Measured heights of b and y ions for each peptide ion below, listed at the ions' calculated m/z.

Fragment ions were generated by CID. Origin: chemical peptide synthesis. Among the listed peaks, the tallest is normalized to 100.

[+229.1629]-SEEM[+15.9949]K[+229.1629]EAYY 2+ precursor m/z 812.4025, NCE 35
m=317.202 h=4 (b1);
m=345.145 h=3 (y2);
m=446.245 h=12 (b2);
m=540.294 h=6 (b5^2);
m=575.287 h=18 (b3);
m=604.815 h=37 (b6^2);
m=640.334 h=47 (b7^2);
m=654.305 h=4 (y8^2);
m=722.323 h=100 (b4);
m=902.482 h=5 (y5);
m=1049.517 h=7 (y6);
m=1178.560 h=7 (y7);
m=1307.603 h=3 (y8)

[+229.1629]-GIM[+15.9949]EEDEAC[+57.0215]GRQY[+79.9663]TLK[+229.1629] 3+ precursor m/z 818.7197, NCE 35
m=287.192 h=5 (b1);
m=376.276 h=33 (y1);
m=400.276 h=12 (b2);
m=481.251 h=3 (y5^2);
m=489.360 h=12 (y2);
m=547.311 h=9 (b3);
m=559.302 h=15 (y6^2);
m=587.813 h=34 (y7^2);
m=590.407 h=15 (y3);
m=667.828 h=14 (y8^2);
m=676.354 h=17 (b4);
m=703.347 h=60 (y9^2);
m=747.332 h=44 (b11^2);
m=767.868 h=100 (y10^2);
m=805.396 h=17 (b5);
m=825.381 h=8 (y11^2);
m=833.437 h=11 (y4);
m=889.903 h=8 (y12^2);
m=920.423 h=60 (b6);
m=932.876 h=11 (b13^2);
m=954.424 h=9 (y13^2);
m=961.496 h=7 (y5);
m=983.400 h=4 (b14^2);
m=1027.942 h=8 (y14^2);
m=1039.942 h=17 (b15^2);
m=1049.466 h=33 (b7);
m=1084.484 h=6 (y15^2);
m=1117.597 h=35 (y6);
m=1120.503 h=10 (b8);
m=1174.618 h=2 (y7);
m=1280.534 h=10 (b9);
m=1334.649 h=1 (y8);
m=1337.555 h=3 (b10);
m=1405.686 h=1 (y9);
m=1493.656 h=1 (b11)

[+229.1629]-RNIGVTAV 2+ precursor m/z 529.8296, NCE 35
m=189.123 h=4 (y2);
m=290.171 h=4 (y3);
m=335.714 h=10 (b4^2);
m=385.248 h=19 (b5^2);
m=386.271 h=5 (b1);
m=435.772 h=100 (b6^2);
m=471.290 h=92 (b7^2);
m=500.314 h=6 (b2);
m=559.345 h=1 (y6);
m=613.398 h=3 (b3);
m=670.420 h=8 (b4);
m=769.488 h=28 (b5);
m=870.536 h=11 (b6);
m=941.573 h=7 (b7)

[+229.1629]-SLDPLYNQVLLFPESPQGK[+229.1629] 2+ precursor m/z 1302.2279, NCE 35
m=430.286 h=2 (b2);
m=433.297 h=2 (y2);
m=545.313 h=41 (b3);
m=658.409 h=15 (y4);
m=745.441 h=15 (y5);
m=755.450 h=5 (b5);
m=874.483 h=3 (y6);
m=918.513 h=9 (b6);
m=971.536 h=100 (y7);
m=1032.556 h=6 (b7);
m=1118.604 h=45 (y8);
m=1160.615 h=11 (b8);
m=1231.688 h=19 (y9);
m=1259.683 h=20 (b9);
m=1344.772 h=13 (y10);
m=1372.767 h=25 (b10);
m=1443.841 h=4 (y11);
m=1485.851 h=36 (b11);
m=1571.899 h=1 (y12);
m=1632.920 h=41 (b12);
m=1685.942 h=4 (y13);
m=1849.006 h=2 (y14);
m=1859.015 h=1 (b14);
m=1946.047 h=1 (b15)

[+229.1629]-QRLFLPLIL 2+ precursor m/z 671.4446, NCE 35
m=245.186 h=3 (y2);
m=387.745 h=3 (b4^2);
m=444.287 h=8 (b5^2);
m=455.323 h=5 (y4);
m=492.813 h=22 (b6^2);
m=514.330 h=1 (b2);
m=549.355 h=100 (b7^2);
m=568.407 h=1 (y5);
m=605.897 h=85 (b8^2);
m=627.414 h=2 (b3);
m=774.482 h=4 (b4);
m=887.566 h=20 (b5);
m=984.619 h=2 (b6);
m=1097.703 h=16 (b7);
m=1210.787 h=1 (b8)

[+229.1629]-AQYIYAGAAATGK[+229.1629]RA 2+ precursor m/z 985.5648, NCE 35
m=301.207 h=22 (b1);
m=429.266 h=43 (b2);
m=452.282 h=3 (y7^2);
m=487.801 h=3 (y8^2);
m=516.312 h=3 (y9^2);
m=592.329 h=81 (b3);
m=633.362 h=5 (y11^2);
m=660.435 h=14 (y4);
m=689.904 h=16 (y12^2);
m=705.413 h=86 (b4);
m=761.483 h=30 (y5);
m=771.435 h=11 (y13^2);
m=832.520 h=38 (y6);
m=835.465 h=30 (y14^2);
m=862.990 h=11 (b13^2);
m=868.477 h=100 (b5);
m=903.557 h=46 (y7);
m=939.514 h=65 (b6);
m=941.041 h=86 (b14^2);
m=974.594 h=14 (y8);
m=996.535 h=24 (b7);
m=1031.616 h=78 (y9);
m=1067.572 h=14 (b8);
m=1102.653 h=68 (y10);
m=1138.609 h=24 (b9);
m=1209.646 h=16 (b10);
m=1265.716 h=92 (y11);
m=1367.716 h=3 (b12);
m=1378.800 h=43 (y12);
m=1541.864 h=19 (y13);
m=1669.922 h=14 (y14);
m=1724.974 h=5 (b13)

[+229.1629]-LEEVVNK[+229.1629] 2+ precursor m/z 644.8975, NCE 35
m=343.254 h=37 (b1);
m=344.731 h=1 (y4^2);
m=376.276 h=39 (y1);
m=472.297 h=74 (b2);
m=473.774 h=41 (y6^2);
m=490.319 h=50 (y2);
m=589.387 h=71 (y3);
m=601.339 h=100 (b3);
m=688.456 h=73 (y4);
m=700.408 h=55 (b4);
m=799.476 h=40 (b5);
m=817.498 h=78 (y5);
m=913.519 h=23 (b6);
m=946.541 h=61 (y6)

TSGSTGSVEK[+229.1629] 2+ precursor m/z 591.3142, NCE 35
m=333.140 h=4 (b4);
m=376.276 h=40 (y1);
m=425.248 h=3 (y6^2);
m=434.188 h=9 (b5);
m=468.764 h=6 (y7^2);
m=491.210 h=4 (b6);
m=497.274 h=23 (y8^2);
m=505.318 h=100 (y2);
m=540.790 h=7 (y9^2);
m=578.242 h=6 (b7);
m=604.387 h=25 (y3);
m=677.310 h=15 (b8);
m=691.419 h=21 (y4);
m=748.440 h=39 (y5);
m=806.353 h=6 (b9);
m=849.488 h=12 (y6);
m=993.541 h=2 (y8)

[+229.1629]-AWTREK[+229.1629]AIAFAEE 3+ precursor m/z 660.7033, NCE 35
m=301.207 h=9 (b1);
m=348.140 h=6 (y3);
m=372.721 h=6 (b4^2);
m=437.243 h=3 (b5^2);
m=487.287 h=15 (b2);
m=554.316 h=3 (y8^2);
m=588.334 h=3 (b3);
m=615.872 h=12 (b6^2);
m=618.837 h=6 (y9^2);
m=696.888 h=3 (y10^2);
m=707.932 h=21 (b8^2);
m=743.451 h=38 (b9^2);
m=744.435 h=38 (b4);
m=747.412 h=6 (y11^2);
m=816.985 h=100 (b10^2);
m=840.451 h=24 (y12^2);
m=852.503 h=71 (b11^2);
m=917.025 h=47 (b12^2)